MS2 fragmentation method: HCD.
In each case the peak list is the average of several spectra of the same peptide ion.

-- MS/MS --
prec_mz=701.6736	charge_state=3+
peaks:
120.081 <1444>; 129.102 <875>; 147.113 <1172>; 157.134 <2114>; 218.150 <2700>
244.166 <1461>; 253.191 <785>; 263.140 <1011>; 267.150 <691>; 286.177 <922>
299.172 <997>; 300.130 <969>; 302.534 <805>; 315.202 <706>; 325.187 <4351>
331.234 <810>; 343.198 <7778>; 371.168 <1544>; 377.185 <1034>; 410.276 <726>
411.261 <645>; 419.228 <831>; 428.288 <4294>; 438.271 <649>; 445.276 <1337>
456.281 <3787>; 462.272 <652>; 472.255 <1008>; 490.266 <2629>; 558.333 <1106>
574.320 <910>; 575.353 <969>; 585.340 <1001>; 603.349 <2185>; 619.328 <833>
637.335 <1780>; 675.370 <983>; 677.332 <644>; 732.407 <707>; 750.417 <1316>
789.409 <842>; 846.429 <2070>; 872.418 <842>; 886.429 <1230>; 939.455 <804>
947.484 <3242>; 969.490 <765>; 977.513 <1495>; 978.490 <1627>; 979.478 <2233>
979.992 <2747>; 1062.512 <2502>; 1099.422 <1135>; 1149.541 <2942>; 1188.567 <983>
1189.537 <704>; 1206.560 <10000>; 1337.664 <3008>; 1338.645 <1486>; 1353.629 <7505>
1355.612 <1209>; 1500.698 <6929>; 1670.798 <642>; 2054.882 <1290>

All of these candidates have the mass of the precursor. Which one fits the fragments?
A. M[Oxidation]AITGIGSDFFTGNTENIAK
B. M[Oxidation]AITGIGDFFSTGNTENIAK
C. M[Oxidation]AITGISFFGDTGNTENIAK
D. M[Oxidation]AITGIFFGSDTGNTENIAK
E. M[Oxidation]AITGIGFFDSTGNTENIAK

D, peptide M[Oxidation]AITGIFFGSDTGNTENIAK. Looking at matched b and y ions, we get 13 for A, 13 for B, 14 for C, 17 for D and 14 for E.

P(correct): 99%
Fragment ions:
  120.081 F immonium
  129.102 y1-H2O
  147.113 y1
  218.150 y2
  286.177 internal AIT
  299.172 internal NIA
  331.234 y3
  343.198 internal AITG
  419.228 internal TGIF
  445.276 y4
  574.320 y5
  675.370 y6
  789.409 y7
  846.429 y8
  886.429 y17 2+
  947.484 y9
  969.490 y19-H2O 2+
  977.513 b10-CH4SO
  978.490 y19 2+
  1062.512 y10
  1149.541 y11
  1189.537 y12-NH3
  1206.560 y12
  1353.629 y13
  1500.698 y14
  1670.798 y16